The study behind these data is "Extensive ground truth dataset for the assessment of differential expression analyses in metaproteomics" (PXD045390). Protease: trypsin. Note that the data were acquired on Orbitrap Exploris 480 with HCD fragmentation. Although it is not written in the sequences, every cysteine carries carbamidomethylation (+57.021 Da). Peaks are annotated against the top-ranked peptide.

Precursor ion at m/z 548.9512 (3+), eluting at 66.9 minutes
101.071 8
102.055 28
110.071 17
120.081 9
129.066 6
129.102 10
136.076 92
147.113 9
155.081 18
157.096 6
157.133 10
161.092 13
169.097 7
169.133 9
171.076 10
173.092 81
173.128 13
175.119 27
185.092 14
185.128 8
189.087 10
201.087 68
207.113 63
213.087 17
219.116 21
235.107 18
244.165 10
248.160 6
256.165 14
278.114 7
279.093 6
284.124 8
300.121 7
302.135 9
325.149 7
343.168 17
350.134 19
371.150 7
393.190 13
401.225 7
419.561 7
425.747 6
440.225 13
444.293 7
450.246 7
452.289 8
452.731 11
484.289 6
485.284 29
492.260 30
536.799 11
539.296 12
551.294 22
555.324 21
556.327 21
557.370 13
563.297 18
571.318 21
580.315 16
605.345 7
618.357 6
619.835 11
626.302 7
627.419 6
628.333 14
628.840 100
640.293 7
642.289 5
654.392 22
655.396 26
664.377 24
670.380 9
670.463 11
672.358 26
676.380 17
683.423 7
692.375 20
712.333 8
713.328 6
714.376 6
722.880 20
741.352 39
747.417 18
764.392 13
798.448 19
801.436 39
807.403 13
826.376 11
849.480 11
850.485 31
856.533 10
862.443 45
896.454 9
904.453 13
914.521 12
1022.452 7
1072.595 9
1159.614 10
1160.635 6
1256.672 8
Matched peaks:
y1+ +R	175.119
y3+ +FQ	450.246
y4+ +T	551.294
y5+ +L	664.377
y6+ +H	801.436
y6++	401.225
y7+ +I	914.521
y9+ +GT	1072.595
y9++	536.799
y10+ +S	1159.614
y10++	580.315
y11+ +P	1256.672
y11++	628.840
y12++ +S	672.358
y13++ +T	722.880
b2+ +AE	201.087
b3+ +T	302.135
y11-H2O++	619.835
b3-H2O+	284.124
a2+	173.092
imm Q	101.071
imm E	102.055
imm H	110.071
imm F	120.081
Proposed peptide: AETSPSGTIHLTFQR - confident
Mods: none | Molecular formula: C71H113N21O24 | Monoisotopic mass: 1643.8267 Da | Precursor mass error: +3.1 ppm | Matched intensity: 34% | Bonds covered: 11 of 14 | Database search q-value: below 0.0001
Probable second peptide in the scan: RGEPVSDPDSIVSMR (3+, m/z 548.94): y3+ 393.190, b4+ 440.225, y4+ 492.260, b5+ 539.296, y5+ 605.345, y6+ 692.375, b7+ 741.352, y7+ 807.403, y8+ 904.453